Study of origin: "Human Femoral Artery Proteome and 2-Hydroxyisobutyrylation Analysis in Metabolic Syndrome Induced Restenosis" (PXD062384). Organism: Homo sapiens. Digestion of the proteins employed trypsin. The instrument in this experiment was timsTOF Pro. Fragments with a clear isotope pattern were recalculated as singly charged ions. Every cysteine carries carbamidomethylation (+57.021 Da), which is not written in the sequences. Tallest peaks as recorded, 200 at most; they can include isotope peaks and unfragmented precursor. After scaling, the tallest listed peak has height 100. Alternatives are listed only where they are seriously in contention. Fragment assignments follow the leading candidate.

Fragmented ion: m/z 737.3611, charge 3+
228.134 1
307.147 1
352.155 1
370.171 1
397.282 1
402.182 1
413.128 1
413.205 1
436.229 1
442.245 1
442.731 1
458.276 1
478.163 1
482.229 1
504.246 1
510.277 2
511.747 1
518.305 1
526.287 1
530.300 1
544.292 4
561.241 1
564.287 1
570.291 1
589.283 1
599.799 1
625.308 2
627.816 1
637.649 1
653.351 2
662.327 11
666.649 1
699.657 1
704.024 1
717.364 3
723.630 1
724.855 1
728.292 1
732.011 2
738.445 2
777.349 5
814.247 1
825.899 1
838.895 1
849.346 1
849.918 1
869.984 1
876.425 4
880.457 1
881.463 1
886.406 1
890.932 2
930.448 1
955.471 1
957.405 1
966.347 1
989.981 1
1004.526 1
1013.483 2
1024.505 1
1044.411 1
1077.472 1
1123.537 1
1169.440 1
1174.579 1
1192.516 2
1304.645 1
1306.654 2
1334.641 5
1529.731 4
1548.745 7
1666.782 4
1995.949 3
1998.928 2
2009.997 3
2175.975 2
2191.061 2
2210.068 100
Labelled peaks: 413.128 int HCD, 413.205 b4-H2O+, 436.229 y3+, 526.287 b5-H2O+, 544.292 b5+, 662.327 y5+, 717.364 b12++, 777.349 y6+, 876.425 y7+, 1013.483 y8+, 1306.654 a11+, 1334.641 b11+, 1529.731 y12+, 1548.745 b13+, 1666.782 y13+, 1995.949 y16+, 2210.068 prec+
Putative IDs:
#1 TLSELHCDKLHVDPENFR - 90%
Mods: only the fixed ones | Elemental formula: C95H148N28O31S | Calculated monoisotopic mass: 2209.0586 Da | Precursor mass error: +1.3 ppm | Matched intensity: 70% | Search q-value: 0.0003 | Cleavage: one end was not made by the enzyme